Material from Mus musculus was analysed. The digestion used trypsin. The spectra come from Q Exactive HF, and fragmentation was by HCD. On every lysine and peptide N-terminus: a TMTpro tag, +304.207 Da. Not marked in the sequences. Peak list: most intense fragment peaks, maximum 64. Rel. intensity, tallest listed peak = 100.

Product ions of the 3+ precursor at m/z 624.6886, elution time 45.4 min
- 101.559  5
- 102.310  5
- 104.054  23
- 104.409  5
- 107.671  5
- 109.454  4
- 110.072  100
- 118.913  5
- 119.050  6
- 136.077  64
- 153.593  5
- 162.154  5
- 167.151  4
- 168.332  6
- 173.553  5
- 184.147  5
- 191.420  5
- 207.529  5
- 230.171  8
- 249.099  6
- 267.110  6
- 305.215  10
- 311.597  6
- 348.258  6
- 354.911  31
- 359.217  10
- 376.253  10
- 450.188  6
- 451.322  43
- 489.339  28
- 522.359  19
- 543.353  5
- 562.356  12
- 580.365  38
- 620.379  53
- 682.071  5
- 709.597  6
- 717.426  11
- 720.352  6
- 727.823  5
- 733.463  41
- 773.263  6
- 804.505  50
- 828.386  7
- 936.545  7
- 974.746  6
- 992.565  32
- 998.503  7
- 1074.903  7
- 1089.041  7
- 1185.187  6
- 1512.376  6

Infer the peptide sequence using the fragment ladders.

With m/z 624.6886 and charge 3+, the precursor has a neutral mass of 1871.044 Da.

y ladder, starting at 19.018 for water plus a proton, read from the C-terminus:
y1 451.322: +432.304 = K(+304.21)
y2 580.365: +129.043 = E
y3 717.426: +137.061 = H
Going from the last y ion to the whole peptide (MH+): 1154.63 = an open gap

The b ladder begins at 1.007 (a proton) and is read from the N-terminus:
b1 376.253: +375.246 = A with the terminal +304.21
b2 489.339: +113.086 = L/I
b3 620.379: +131.040 = M
b4 733.463: +113.084 = L/I
b5 804.505: +71.042 = A
b7 992.565: +188.060 = a gap that could be G + M, or S + T

Between the cleavages of b 992.565 and y 717.426, by the precursor mass: 163.07 = Y

The steps fix ALMLA<188.060>YHEK, where a mass stands for residues that they leave open. Any L could be I.

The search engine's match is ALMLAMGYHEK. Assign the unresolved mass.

Gap 188.060 -> MG (188.062)
The whole peptide comes to 1871.029 Da, against 1871.044 measured.

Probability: 0.99
Peak assignments:
451.322,y1
580.365,y2
717.426,y3
359.217,y3++
376.253,b1
489.339,b2
620.379,b3
733.463,b4
804.505,b5
992.565,b7
562.356,y2-H2O
348.258,a1
249.099,internal HE-H2O
267.110,internal HE
104.054,imm. M
110.072,imm. H
136.077,imm. Y
305.215,tag ion